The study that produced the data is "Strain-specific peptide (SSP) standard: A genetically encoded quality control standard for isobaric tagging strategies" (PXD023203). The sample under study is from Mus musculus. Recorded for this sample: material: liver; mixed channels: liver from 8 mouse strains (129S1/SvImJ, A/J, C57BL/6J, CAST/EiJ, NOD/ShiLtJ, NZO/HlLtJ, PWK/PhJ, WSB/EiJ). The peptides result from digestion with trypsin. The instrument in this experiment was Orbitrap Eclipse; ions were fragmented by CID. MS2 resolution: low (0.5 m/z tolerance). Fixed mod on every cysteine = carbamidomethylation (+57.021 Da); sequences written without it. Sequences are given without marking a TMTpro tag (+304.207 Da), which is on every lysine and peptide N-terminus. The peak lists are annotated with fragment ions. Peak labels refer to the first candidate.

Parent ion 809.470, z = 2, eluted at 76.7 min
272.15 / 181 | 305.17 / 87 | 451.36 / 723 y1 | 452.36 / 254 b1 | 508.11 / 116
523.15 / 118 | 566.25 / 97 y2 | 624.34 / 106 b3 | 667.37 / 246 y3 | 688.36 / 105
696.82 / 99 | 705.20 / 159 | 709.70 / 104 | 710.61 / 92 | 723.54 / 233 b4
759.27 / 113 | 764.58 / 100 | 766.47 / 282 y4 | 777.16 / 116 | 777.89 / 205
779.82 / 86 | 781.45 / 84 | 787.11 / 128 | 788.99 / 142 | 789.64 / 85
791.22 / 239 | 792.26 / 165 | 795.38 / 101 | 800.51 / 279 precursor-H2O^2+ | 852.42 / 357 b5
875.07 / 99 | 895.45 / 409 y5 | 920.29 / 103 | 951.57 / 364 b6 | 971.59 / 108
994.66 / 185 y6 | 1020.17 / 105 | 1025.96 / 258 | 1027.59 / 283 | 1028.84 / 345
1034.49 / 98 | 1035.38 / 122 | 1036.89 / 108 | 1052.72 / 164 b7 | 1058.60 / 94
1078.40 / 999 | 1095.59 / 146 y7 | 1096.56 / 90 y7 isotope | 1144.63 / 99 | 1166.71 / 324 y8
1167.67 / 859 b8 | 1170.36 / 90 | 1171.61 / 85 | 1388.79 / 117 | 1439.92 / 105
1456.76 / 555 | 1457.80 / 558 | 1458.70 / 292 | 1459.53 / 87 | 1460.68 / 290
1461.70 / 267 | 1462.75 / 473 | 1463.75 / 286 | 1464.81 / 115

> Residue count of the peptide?
It has 9 residues.

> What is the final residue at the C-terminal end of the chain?
Residue: lysine (K).

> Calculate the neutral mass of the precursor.
1616.925 Da, which is the difference m/z − 1.00728 multiplied by 2.

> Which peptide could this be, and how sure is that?
FATVEVTDK
Confidence: confident